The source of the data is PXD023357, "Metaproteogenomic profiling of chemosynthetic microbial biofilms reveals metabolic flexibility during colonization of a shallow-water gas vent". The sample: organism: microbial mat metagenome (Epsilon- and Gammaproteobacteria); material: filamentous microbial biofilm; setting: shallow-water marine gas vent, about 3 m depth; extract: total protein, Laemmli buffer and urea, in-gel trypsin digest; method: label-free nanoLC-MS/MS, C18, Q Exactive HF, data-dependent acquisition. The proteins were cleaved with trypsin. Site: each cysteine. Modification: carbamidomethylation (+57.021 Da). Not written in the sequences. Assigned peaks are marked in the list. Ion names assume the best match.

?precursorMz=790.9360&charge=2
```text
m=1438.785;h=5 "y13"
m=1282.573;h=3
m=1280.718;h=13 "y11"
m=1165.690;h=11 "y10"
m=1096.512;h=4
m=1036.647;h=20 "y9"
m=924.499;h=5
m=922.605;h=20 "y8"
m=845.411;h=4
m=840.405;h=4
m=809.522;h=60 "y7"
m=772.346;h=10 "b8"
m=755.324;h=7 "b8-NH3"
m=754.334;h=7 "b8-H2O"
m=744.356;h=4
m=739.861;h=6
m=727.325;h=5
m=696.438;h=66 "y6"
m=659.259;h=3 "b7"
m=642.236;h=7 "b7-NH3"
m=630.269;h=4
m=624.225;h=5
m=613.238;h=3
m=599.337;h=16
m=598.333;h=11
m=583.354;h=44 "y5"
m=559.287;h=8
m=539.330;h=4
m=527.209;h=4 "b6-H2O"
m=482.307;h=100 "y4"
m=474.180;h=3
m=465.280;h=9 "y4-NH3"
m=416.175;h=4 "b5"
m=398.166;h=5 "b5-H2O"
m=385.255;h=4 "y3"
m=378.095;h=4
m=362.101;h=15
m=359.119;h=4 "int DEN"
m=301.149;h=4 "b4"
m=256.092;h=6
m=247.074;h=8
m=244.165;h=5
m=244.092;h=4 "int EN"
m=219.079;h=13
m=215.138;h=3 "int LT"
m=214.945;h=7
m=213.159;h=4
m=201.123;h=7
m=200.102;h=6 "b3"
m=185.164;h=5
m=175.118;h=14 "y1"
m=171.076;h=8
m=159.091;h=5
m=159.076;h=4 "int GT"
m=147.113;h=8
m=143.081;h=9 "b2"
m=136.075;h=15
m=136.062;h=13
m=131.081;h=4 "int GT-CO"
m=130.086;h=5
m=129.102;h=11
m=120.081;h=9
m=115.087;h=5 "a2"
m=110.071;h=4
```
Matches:
#1 AAGTDENILLTPPIR - secure
Mods: none
Cleavages seen: 12 of 14
Measured neutral mass: 1579.857 Da
Stretches of unproven order: P13-I14